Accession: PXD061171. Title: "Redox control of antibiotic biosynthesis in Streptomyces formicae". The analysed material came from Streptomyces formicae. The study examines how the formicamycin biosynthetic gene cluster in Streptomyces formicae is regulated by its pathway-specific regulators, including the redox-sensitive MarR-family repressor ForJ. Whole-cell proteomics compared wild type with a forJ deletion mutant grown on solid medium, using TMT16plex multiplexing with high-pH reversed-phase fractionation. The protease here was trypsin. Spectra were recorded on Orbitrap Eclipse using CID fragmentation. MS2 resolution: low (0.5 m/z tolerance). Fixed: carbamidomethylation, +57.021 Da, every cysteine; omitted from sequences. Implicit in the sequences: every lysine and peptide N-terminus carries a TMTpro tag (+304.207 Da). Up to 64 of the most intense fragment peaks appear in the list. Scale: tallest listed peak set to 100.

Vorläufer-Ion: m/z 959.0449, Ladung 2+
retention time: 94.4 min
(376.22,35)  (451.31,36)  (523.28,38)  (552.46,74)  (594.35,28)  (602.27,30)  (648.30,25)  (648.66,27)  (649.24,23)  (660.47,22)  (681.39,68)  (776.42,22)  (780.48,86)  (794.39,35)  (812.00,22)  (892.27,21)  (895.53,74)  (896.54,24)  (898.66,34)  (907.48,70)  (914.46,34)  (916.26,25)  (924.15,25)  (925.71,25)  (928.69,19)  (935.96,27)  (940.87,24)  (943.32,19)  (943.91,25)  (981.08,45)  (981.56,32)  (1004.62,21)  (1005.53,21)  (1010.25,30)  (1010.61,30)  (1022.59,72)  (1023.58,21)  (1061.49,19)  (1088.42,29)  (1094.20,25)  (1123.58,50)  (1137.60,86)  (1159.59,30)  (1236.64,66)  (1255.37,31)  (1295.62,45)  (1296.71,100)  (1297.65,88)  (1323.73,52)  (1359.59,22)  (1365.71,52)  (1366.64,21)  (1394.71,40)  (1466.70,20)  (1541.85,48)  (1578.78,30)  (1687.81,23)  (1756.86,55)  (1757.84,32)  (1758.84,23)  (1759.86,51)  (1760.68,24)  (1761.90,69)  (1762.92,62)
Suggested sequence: AFASLIDDVETK (near certain, 99%)
Chemical formula: C74[13C]14H143N15[15N]4O27
Calculated mass: 1916.0752 Da
Precursor mass error: +0.0 ppm
Share of listed intensity explained: 47%
Bonds covered: 10 of 11
Observed mass: 1916.075 Da
Annotated peaks:
451.31  y1
552.46  y2
780.48  y4
895.53  y5
1010.61  y6
1123.58  y7
1236.64  y8
1323.73  y9
1394.71  y10
1541.85  y11
376.22  b1
523.28  b2
594.35  b3
794.39  b5
907.48  b6
1022.59  b7
1137.60  b8
1365.71  b10
1466.70  b11
776.42  b5-H2O
1004.62  b7-H2O
681.39  y3 or b4
896.54  y5 isotope
1023.58  b7 isotope
1366.64  b10 isotope